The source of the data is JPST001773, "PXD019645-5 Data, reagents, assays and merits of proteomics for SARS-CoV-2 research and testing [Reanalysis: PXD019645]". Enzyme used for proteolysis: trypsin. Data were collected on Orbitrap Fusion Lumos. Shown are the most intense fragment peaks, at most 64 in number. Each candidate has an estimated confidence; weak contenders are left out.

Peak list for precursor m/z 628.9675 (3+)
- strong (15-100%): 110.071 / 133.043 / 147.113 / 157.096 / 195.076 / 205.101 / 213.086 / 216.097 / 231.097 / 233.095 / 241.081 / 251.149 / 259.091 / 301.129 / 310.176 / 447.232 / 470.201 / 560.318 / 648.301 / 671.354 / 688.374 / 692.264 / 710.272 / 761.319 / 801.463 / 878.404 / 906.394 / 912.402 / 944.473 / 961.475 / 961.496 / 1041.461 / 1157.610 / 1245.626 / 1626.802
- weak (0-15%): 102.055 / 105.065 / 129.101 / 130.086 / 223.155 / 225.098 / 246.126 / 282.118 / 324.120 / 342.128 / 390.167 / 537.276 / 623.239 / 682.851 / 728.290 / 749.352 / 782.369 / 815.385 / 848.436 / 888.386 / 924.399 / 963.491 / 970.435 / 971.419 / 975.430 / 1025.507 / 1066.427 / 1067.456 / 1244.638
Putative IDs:
#1 EETGSHSPVC(+57.02)LQLHYK (confidence 99%)
Formula: C81H125N23O27S | Monoisotopic mass: 1883.8836 Da | Precursor error: -1.6 ppm | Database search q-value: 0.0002 | Precursor neutral mass: 1883.881 Da | Order not shown by the fragments: T3-H6, P8-V9
Peak assignments:
m/z 102.055: a1
m/z 110.071: imm(H)
m/z 129.101: y1-H2O
m/z 130.086: y1-NH3
m/z 133.043: imm(C(cam))
m/z 147.113: y1
m/z 223.155: internal LH-CO
m/z 225.098: internal SH
m/z 231.097: a2
m/z 241.081: b2-H2O
m/z 251.149: internal LH
m/z 259.091: b2
m/z 282.118: internal GSH
m/z 301.129: internal HY
m/z 310.176: y2
m/z 342.128: b3-H2O
m/z 447.232: y3
m/z 560.318: y4
m/z 623.239: b6-H2O
m/z 671.354: y5-NH3
m/z 682.851: y11-NH3^2
m/z 688.374: y5
m/z 710.272: b7-H2O
m/z 728.290: b7
m/z 801.463: y6
m/z 906.394: b9-H2O
m/z 924.399: b9
m/z 944.473: y7-NH3
m/z 961.496: y7
m/z 1066.427: b10-H2O
m/z 1157.610: y9
m/z 1244.638: y10
m/z 1626.802: y14